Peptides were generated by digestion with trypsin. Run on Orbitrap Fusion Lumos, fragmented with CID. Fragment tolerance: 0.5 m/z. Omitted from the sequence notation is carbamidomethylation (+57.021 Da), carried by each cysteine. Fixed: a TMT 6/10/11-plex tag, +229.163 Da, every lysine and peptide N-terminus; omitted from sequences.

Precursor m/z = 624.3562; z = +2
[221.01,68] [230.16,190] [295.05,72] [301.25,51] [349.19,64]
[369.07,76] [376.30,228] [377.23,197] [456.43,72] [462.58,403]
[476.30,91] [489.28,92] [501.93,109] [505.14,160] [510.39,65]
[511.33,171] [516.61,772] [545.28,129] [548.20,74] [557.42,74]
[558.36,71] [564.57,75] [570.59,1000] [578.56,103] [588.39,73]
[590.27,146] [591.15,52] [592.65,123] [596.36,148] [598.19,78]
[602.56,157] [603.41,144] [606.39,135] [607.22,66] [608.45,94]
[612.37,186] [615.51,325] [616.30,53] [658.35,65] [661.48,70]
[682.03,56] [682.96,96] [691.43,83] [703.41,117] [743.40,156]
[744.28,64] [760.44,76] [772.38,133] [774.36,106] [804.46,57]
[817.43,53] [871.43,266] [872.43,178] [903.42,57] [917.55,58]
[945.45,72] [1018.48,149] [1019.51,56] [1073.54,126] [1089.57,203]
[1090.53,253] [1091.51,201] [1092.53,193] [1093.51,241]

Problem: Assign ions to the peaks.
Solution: 545.28 is y6 | 658.35 is y7 | 772.38 is y8 | 871.43 is y9 | 476.30 is b2 | 590.27 is b3 | 703.41 is b4 | 760.44 is b5 | 817.43 is b6 | 945.45 is b7 | 1073.54 is b9 | 743.40 is b5-NH3 | 349.19 is a1 | 917.55 is a7 | 615.51 is precursor-H2O²⁺ | 591.15 is b3 iso1 | 744.28 is b5-NH3 iso1 | 872.43 is y9 iso1

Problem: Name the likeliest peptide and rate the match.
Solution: FVNLGGQGAR
Confidence: 99%

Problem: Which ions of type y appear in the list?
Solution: y6, y7, y8 and y9.